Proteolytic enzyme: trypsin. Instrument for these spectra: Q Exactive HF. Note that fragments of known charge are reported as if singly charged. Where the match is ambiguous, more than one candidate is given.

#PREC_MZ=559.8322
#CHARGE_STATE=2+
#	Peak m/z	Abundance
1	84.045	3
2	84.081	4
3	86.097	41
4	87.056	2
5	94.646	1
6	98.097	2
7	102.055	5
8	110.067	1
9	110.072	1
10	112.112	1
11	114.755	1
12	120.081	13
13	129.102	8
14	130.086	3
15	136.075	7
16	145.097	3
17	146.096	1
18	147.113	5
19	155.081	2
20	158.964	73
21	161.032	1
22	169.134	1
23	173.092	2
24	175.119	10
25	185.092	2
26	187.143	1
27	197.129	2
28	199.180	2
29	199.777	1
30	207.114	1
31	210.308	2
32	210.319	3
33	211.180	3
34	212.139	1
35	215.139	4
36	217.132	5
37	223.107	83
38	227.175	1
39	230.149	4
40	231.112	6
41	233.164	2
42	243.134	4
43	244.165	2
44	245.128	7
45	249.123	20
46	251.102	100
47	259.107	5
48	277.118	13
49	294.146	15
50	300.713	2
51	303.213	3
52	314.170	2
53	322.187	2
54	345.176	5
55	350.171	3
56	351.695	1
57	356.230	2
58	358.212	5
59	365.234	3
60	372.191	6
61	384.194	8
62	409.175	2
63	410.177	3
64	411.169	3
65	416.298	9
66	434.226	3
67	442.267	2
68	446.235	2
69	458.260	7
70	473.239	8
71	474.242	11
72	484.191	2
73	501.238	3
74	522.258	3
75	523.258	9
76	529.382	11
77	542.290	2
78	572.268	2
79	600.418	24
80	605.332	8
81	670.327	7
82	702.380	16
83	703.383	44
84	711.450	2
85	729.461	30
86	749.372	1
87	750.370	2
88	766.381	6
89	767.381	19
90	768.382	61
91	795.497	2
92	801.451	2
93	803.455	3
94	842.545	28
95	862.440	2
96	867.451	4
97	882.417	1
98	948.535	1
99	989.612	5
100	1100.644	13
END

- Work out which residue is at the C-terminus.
  R, that is, arginine.

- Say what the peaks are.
  86.097 imm. L/I | 729.461 y6 | 842.545 y7 | 600.418 y5 | 249.123 a2 | 277.118 b2 | 120.081 imm. F | 529.382 y4 | 175.119 y1 | 416.298 y3 | 372.191 b3-H2O | 259.107 b2-H2O | 989.612 y8 | 102.055 a1 | 84.081 imm. K-NH3 | 501.238 b4-H2O | 365.234 y6²⁺ | 84.045 imm. E-H2O | 303.213 y2 | 356.230 y6-H2O²⁺ | 300.713 y5²⁺ | 314.170 internal-LEA | 711.450 y6-H2O | 572.268 b5-H2O

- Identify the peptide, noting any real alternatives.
  EFLEAILKR
Assignment confidence: 0.99

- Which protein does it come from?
  DUF3198 domain-containing protein (NVIE_008690, A0A060HNF2), residues 118 to 126.

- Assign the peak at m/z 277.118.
  m/z 277.118 is labelled b2, which refers to the first 2 residues (EF), charge 1+.